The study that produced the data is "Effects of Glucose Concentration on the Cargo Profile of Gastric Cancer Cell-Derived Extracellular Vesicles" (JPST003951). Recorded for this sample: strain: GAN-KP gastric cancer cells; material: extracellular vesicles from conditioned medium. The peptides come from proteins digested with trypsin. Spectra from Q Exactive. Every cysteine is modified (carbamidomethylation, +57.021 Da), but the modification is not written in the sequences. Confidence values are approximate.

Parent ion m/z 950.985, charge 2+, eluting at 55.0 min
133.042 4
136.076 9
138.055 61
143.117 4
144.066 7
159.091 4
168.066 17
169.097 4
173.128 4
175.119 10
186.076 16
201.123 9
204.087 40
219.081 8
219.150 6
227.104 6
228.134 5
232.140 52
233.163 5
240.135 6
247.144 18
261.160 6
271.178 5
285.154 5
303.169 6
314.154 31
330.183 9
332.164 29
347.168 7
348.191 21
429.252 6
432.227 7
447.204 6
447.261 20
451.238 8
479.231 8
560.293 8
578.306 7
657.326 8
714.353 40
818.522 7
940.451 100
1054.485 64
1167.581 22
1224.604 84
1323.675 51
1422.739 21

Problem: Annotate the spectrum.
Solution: 169.097 [PA internal], 173.128 [SI-CO internal], 175.119 [y1], 201.123 [SI internal], 219.081 [b2], 219.150 [FV-CO internal], 227.104 [PE internal], 228.134 [IN internal], 232.140 [y2], 233.163 [IF-CO internal], 240.135 [PAA internal], 247.144 [FV internal], 261.160 [IF internal], 285.154 [GIN internal], 314.154 [b3-H2O], 330.183 [SIF-H2O internal], 332.164 [b3], 347.168 [y3], 348.191 [SIF internal], 447.261 [SIFV internal], 451.238 [a4], 479.231 [b4], 560.293 [b5-H2O], 578.306 [b5], 657.326 [y7], 714.353 [y8], 940.451 [y10], 1054.485 [y11], 1167.581 [y12], 1224.604 [y13], 1323.675 [y14], 1422.739 [y15]

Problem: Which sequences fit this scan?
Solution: MSIFVVGINPEGPAAADGR
How sure: firm, 99%